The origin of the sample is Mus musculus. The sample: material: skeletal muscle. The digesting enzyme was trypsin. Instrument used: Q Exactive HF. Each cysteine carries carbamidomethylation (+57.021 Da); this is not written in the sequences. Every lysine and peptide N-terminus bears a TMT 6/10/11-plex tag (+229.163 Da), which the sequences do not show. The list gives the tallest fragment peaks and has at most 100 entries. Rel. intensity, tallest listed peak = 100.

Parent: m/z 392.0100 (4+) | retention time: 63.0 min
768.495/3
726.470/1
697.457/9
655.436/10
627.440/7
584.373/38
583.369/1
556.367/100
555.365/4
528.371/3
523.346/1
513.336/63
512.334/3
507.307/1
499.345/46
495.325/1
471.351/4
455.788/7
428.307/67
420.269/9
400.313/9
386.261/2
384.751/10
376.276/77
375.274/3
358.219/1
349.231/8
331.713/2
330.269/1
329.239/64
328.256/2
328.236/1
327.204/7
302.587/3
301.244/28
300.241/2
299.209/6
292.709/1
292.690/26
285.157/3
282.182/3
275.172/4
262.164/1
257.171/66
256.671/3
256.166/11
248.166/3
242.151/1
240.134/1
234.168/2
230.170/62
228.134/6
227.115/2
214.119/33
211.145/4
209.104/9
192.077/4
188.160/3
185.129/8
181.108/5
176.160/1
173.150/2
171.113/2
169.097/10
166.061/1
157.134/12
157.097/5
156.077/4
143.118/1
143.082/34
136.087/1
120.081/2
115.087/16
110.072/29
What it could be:
1. VVAGVAAALAHK (0.90)
Modifications: only the fixed ones; Formula: C66[13C]8H127N17[15N]2O17; Theoretical neutral mass: 1563.9866 Da; Explained intensity: 91%; Backbone bonds with an ion: 11 of 11; Order taken from the database: none
Matched peaks: 376.28 y1, 513.34 y2, 257.17 y2²⁺, 584.37 y3, 292.69 y3²⁺, 697.46 y4, 349.23 y4²⁺, 768.50 y5, 384.75 y5²⁺, 420.27 y6²⁺, 455.79 y7²⁺, 329.24 b1, 428.31 b2, 499.35 b3, 556.37 b4, 655.44 b5, 726.47 b6, 495.33 y2-H2O, 301.24 a1, 400.31 a2, 471.35 a3, 528.37 a4, 627.44 a5, 115.09 internal-AA-CO, 143.08 internal-AA, 143.12 internal-VA-CO, 157.10 internal-GV, 157.13 internal-AL-CO, 171.11 internal-VA, 181.11 internal-AH-CO, 185.13 internal-AL, 209.10 internal-AH, 214.12 internal-AAA, 228.13 internal-VAG, 242.15 internal-VAA, 256.17 internal-AAL, 327.20 internal-VAGV, 110.07 immonium H, 230.17 cleaved tag